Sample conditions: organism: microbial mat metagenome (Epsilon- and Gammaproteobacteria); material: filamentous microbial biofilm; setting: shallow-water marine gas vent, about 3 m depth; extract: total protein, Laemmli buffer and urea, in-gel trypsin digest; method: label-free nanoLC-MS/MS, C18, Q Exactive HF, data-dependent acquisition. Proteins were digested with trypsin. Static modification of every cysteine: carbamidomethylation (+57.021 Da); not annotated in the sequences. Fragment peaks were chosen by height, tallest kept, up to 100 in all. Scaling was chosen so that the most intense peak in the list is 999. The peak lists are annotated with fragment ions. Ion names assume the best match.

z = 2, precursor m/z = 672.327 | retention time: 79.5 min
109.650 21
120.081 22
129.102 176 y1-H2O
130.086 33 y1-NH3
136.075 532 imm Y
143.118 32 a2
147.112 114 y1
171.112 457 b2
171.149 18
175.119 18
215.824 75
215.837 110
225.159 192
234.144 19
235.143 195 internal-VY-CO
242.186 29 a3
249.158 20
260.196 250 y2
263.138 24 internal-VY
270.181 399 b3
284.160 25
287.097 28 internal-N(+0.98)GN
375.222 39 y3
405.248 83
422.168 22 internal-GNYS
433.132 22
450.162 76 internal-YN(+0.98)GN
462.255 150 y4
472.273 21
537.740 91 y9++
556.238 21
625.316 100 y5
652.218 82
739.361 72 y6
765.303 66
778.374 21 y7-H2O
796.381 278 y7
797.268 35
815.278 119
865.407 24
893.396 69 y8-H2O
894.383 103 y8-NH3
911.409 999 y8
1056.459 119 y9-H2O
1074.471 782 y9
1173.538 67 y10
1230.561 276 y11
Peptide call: IGVYN(+0.98)GNYSDLK [99%]
Mods: deamidation on N5 | Elemental formula: C60H90N14O21 | Monoisotopic mass: 1342.6405 Da | Neutral mass: 1342.639 Da